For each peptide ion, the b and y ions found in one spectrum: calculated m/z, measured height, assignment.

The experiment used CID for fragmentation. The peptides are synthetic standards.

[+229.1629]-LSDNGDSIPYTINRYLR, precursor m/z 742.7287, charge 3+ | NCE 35
<peaks>
343.254   50 b1
430.286   20 b2
451.266   30 y3
545.313   230 b3
549.806   20 y8++
598.333   80 y9++
654.875   20 y10++
659.356   20 b4
698.391   999 y11++
716.378   50 b5
721.410   190 y5
784.415   30 y13++
831.405   420 b6
834.494   20 y6
841.436   410 y14++
888.460   30 b14++
918.437   160 b7
935.542   20 y7
942.466   140 y16++
969.992   60 b15++
1026.534   210 b16++
1031.521   90 b8
1195.658   30 y9
</peaks>

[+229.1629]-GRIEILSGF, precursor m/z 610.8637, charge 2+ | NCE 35
<peaks>
223.108   100 y2
287.192   20 b1
310.140   110 y3
343.213   549 b4++
399.755   230 b5++
423.224   20 y4
443.293   160 b2
456.297   440 b6++
499.813   529 b7++
528.324   999 b8++
536.308   230 y5
556.377   40 b3
665.350   10 y6
685.419   160 b4
798.503   150 b5
911.588   280 b6
934.536   10 y8
998.620   70 b7
1055.641   70 b8
</peaks>

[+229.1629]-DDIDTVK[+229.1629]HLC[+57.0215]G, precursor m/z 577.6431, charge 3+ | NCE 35
<peaks>
236.070   50 y2
345.197   80 b1
349.154   70 y3
422.239   50 y5++
460.224   150 b2
471.773   40 y6++
486.213   140 y4
522.297   380 y7++
623.358   999 b7++
636.353   90 y9++
688.335   280 b4
691.888   649 b8++
693.866   70 y10++
748.430   220 b9++
789.383   100 b5
843.471   50 y5
888.451   30 b6
</peaks>

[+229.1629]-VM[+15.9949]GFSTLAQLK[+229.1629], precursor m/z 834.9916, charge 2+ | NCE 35
<peaks>
329.239   549 b1
376.276   999 y1
476.274   170 b2
489.360   629 y2
495.313   10 y7++
533.295   120 b3
617.418   769 y3
680.364   300 b4
688.456   899 y4
767.396   250 b5
801.540   350 y5
868.444   150 b6
902.587   360 y6
981.528   360 b7
989.619   739 y7
1052.565   330 b8
1136.688   130 y8
1180.623   410 b9
1193.709   509 y9
1293.707   480 b10
1340.745   460 y10
</peaks>

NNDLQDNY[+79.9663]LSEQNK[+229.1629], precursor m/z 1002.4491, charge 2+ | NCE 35
<peaks>
344.120   100 b3
376.276   589 y1
457.204   100 b4
490.319   430 y2
585.263   110 b5
618.377   500 y3
652.808   10 y8++
700.290   200 b6
710.321   70 y9++
747.420   320 y4
774.351   150 y10++
814.333   200 b7
830.893   400 y11++
834.452   999 y5
888.406   210 y12++
945.428   440 y13++
947.536   859 y6
1057.362   240 b8
1170.446   170 b9
1190.566   270 y7
1257.478   70 b10
1304.609   350 y8
1386.521   120 b11
1419.635   559 y9
1514.579   100 b12
1547.694   90 y10
1628.622   210 b13
1660.778   70 y11
1775.805   20 y12
</peaks>

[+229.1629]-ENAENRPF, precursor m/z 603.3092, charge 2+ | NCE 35
<peaks>
263.139   160 y2
267.145   20 y4++
331.666   50 y5++
359.213   100 b1
367.185   10 y6++
419.240   40 y3
424.206   20 y7++
472.243   999 b6++
473.256   140 b2
520.770   719 b7++
533.283   420 y4
544.293   150 b3
662.326   30 y5
673.335   539 b4
733.363   50 y6
787.378   80 b5
847.406   120 y7
943.479   40 b6
1040.532   50 b7
</peaks>

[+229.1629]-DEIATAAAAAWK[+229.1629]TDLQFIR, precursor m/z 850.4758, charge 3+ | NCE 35
<peaks>
288.203   10 y2
345.197   90 b1
435.271   20 y3
446.748   10 y7++
474.240   170 b2
563.330   30 y4
587.324   140 b3
625.377   40 y8++
658.361   130 b4
676.414   669 y5
718.417   120 y9++
753.935   70 y10++
759.409   90 b5
789.454   60 y11++
791.441   80 y6
824.972   70 y12++
829.469   200 b12++
830.446   330 b6
860.491   30 y13++
879.993   40 b13++
892.489   120 y7
896.009   80 y14++
901.483   130 b7
937.507   999 b14++
946.533   120 y15++
972.520   110 b8
982.052   200 y16++
994.049   90 b15++
1038.594   180 y17++
1043.557   100 b9
1058.078   200 b16++
1103.115   140 y18++
1114.594   90 b10
1131.612   160 b17++
1188.154   140 b18++
1249.747   70 y8
1300.673   20 b11
1435.826   50 y9
1506.863   30 y10
1577.900   20 y11
1648.937   10 y12
1719.974   20 y13
</peaks>

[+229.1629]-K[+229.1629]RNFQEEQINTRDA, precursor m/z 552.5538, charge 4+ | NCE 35
<peaks>
286.529   10 b3+++
335.552   20 b4+++
361.183   20 y3
372.268   10 b2++
378.238   50 b5+++
421.252   200 b6+++
462.231   90 y4
464.266   420 b7+++
502.824   30 b4++
506.952   999 b8+++
538.254   30 y9++
540.929   90 y13+++
544.647   190 b9+++
566.853   40 b5++
576.274   360 y5
582.661   70 b10+++
587.428   20 b1
616.344   10 b11+++
631.375   70 b6++
668.378   20 b12+++
689.358   170 y6
695.896   240 b7++
706.720   30 b13+++
759.925   460 b8++
816.467   40 b9++
817.416   80 y7
946.459   20 y8
</peaks>

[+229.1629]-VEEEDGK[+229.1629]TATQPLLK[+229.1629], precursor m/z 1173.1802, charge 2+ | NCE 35
<peaks>
376.276   190 y1
458.281   70 b2
489.360   160 y2
587.324   90 b3
602.444   30 y3
699.497   689 y4
709.382   30 b9++
716.366   110 b4
729.476   20 y9++
757.987   899 y10++
759.906   60 b10++
815.501   130 y11++
823.935   230 b11++
827.555   60 y5
831.393   999 b5
872.462   90 b12++
880.022   100 y12++
888.415   30 b6
928.603   280 y6
944.543   140 y13++
985.546   200 b14++
999.640   160 y7
1009.065   120 y14++
1100.688   170 y8
1245.673   160 b7
1346.720   60 b8
1417.757   120 b9
1457.946   20 y9
1514.967   559 y10
1518.805   110 b10
1629.994   150 y11
1646.864   340 b11
1759.037   30 y12
1857.001   70 b13
1888.079   30 y13
1970.085   110 b14
</peaks>

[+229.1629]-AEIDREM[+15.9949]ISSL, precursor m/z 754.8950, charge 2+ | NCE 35
<peaks>
219.134   10 y2
301.207   70 b1
306.166   10 y3
407.735   40 b5++
430.250   190 b2
472.256   110 b6++
543.334   240 b3
545.774   160 b7++
566.285   30 y5
602.316   180 b8++
604.795   10 y10++
645.832   350 b9++
658.361   999 b4
689.348   320 b10++
695.328   140 y6
814.462   60 b5
851.429   539 y7
943.505   70 b6
966.456   40 y8
1079.540   150 y9
1090.540   30 b7
1203.624   30 b8
1208.583   60 y10
1290.656   60 b9
</peaks>

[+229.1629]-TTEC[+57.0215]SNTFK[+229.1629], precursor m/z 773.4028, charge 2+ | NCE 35
<peaks>
331.218   350 b1
369.721   30 y4++
376.276   999 y1
432.266   100 b2
493.252   20 y6++
523.344   440 y2
557.774   100 y7++
561.308   549 b3
608.297   80 y8++
624.392   410 y3
721.339   350 b4
738.435   440 y4
808.371   120 b5
825.467   430 y5
922.414   280 b6
985.497   999 y6
1023.461   280 b7
1114.540   340 y7
1170.530   310 b8
1215.588   709 y8
</peaks>

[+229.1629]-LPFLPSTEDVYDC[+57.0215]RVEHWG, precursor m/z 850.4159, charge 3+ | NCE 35
<peaks>
262.119   20 y2
343.254   140 b1
399.178   80 y3
472.214   160 y7++
528.220   30 y4
529.727   150 y8++
587.375   140 b3
611.259   50 y9++
627.289   30 y5
660.793   130 y10++
700.460   549 b4
718.307   80 y11++
782.828   40 y12++
783.390   60 y6
797.512   50 b5
833.352   80 y13++
884.544   50 b6
925.394   190 y15++
943.420   110 y7
961.980   130 b14++
981.936   20 y16++
985.592   30 b7
1011.514   210 b15++
1055.470   10 y17++
1058.447   110 y8
1076.035   999 b16++
1103.997   480 y18++
1114.635   50 b8
1144.565   759 b17++
1221.511   150 y9
1229.661   170 b9
1320.579   30 y10
1328.730   40 b10
1435.606   30 y11
1491.793   20 b11
1606.820   110 b12
1849.781   20 y15
</peaks>

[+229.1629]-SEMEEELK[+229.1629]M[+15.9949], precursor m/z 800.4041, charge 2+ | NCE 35
<peaks>
317.202   30 b1
446.245   110 b2
447.744   10 y5++
523.311   40 y2
577.285   50 b3
636.395   70 y3
706.328   130 b4
717.881   999 b8++
835.370   120 b5
894.480   60 y5
964.413   200 b6
1023.523   30 y6
1077.497   120 b7
1154.563   70 y7
1283.606   20 y8
</peaks>

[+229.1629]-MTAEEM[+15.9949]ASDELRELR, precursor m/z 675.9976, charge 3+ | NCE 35
<peaks>
288.203   444 y2
343.719   111 y5++
408.240   333 y6++
662.338   222 b4
791.381   222 b5
869.895   999 b13++
926.437   222 b14++
</peaks>